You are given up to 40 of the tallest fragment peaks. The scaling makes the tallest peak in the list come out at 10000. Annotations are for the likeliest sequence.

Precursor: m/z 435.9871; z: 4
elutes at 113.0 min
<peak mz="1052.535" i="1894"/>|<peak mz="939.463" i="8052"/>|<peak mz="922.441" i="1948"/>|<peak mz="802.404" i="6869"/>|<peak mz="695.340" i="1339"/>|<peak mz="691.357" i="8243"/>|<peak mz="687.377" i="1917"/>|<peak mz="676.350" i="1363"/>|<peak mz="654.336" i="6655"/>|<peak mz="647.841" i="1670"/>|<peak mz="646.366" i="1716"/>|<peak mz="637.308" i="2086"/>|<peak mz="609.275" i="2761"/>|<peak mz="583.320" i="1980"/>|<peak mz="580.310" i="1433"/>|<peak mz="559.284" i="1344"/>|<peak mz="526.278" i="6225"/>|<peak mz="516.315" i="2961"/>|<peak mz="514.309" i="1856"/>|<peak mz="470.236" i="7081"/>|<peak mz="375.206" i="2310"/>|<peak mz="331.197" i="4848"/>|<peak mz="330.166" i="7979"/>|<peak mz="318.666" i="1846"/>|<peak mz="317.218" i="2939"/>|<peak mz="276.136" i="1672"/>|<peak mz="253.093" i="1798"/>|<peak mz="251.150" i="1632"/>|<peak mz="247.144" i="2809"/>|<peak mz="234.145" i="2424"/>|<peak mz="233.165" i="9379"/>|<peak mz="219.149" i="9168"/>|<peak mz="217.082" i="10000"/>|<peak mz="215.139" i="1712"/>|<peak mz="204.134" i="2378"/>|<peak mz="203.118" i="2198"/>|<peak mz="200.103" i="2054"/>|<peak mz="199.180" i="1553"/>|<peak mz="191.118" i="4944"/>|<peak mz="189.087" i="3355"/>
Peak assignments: 234.145 [y2 +SK], 331.197 [y3 +P], 559.284 [y5 +NN], 687.377 [y6 +K], 802.404 [y7 +D], 939.463 [y8 +H], 470.236 [y8++], 583.320 [y10++ +LI], 647.841 [y11++ +E], 691.357 [y12++ +S], 247.144 [b2 +VF], 922.441 [y8-NH3], 219.149 [a2], 189.087 [int. SE-CO], 217.082 [int. SE], 251.150 [int. IH], 253.093 [int. HD], 330.166 [int. ISE]
Proposed peptide: VFISELIHDKNNPSK
Estimated confidence: secure, 99%
Molecular formula: C78H125N21O24 | Calculated mass: 1739.9206 Da | Protein: Adenylylsulfate reductase, alpha subunit (apsA, Q8KE27) | Location: 190-204 | Order taken from the database: V1-F2, S14-K15

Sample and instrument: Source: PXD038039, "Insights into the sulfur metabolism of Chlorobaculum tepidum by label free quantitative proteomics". Source organism: Chlorobaculum tepidum TLS. Sample details: material: whole cell lysate; time: 20 hours post incubation. Enzyme used for proteolysis: trypsin. The technique used to fragment the peptides was HCD.